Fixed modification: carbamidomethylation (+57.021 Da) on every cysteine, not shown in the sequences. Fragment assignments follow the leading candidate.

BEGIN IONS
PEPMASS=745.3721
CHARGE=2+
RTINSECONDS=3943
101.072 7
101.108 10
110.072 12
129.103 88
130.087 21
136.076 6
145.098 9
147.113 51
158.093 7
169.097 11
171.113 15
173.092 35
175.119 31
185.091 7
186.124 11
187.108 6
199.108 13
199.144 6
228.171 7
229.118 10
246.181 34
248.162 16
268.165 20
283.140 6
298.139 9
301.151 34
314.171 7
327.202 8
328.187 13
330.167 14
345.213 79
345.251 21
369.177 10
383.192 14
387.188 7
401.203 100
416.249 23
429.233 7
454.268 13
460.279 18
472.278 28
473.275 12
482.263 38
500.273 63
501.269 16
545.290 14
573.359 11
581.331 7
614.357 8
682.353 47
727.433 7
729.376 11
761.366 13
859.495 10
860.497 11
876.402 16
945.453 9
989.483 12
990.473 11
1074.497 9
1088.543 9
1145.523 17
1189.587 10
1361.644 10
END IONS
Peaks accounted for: 129.103 (y1-H2O) | 345.213 (y3) | 147.113 (y1) | 301.151 (b3) | 416.249 (y4) | 130.087 (y1-NH3) | 1145.523 (b11) | 248.162 (y2) | 876.402 (y8) | 501.269 (b5) | 545.290 (y5) | 330.167 (int IDT) | 328.187 (y3-NH3) | 761.366 (y7) | 473.275 (a5) | 989.483 (y9) | 169.097 (b2-NH3) | 186.124 (b2) | 729.376 (b7) | 101.108 (a1) | 1189.587 (y11) | 1361.644 (y13) | 945.453 (b9) | 298.139 (int EAP) | 1088.543 (y10) | 1074.497 (b10) | 327.202 (y3-H2O) | 614.357 (b6) | 429.233 (int DTVI) | 283.140 (b3-H2O)
Sequence: KGDTVIDTDEAPTK, 99%
Elemental formula: C62H104N16O26
Calculated mass: 1488.7308 Da
Bond coverage: 12 of 13
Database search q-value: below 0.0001
From protein: Acetyl-CoA C-acyltransferase (L490_4778, A0ABR4RIR6)
Position in protein: 210-223
Observed mass: 1488.730 Da
Order taken from the database: T8-D9

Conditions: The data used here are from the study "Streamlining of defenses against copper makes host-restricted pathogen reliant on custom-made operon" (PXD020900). The sample was obtained from Bordetella bronchiseptica. The sample: material: cells; medium: Stainer-Scholte medium. Peptides were produced with trypsin as the protease. Acquired on Q Exactive.